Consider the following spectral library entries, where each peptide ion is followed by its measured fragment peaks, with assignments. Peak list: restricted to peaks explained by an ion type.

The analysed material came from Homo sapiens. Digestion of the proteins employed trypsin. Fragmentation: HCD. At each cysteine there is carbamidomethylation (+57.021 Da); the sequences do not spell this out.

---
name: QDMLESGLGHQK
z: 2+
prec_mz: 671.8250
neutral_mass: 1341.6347
mass: [110.072,147.113,226.082,227.065,243.134,244.093,257.160,258.144,266.125,275.172,323.147,357.123,358.107,375.136,412.230,452.226,469.251,470.205,471.194,582.337,639.360,662.819,709.353,726.388,837.417,855.428,913.414,968.513,1050.475,1099.557,1214.580]
abundance: [11,8,26,13,14,44,15,18,11,16,8,14,25,38,16,10,39,8,11,10,43,51,11,100,21,74,8,35,8,20,8]
ann: ["imm(H)","y1+","b2-H2O+","b2-NH3+","int. LE","b2+","y2-H2O+","y2-NH3+","int. HQ","y2+","int. GHQ","b3-H2O+","b3-NH3+","b3+","y3+","y4-NH3+","y4+","b4-H2O+","b4-NH3+","y5+","y6+","precursor-H2O++","y7-NH3+","y7+","y8-H2O+","y8+","b9-H2O+","y9+","b10-H2O+","y10+","y11+"]
ID confidence: firm, 99%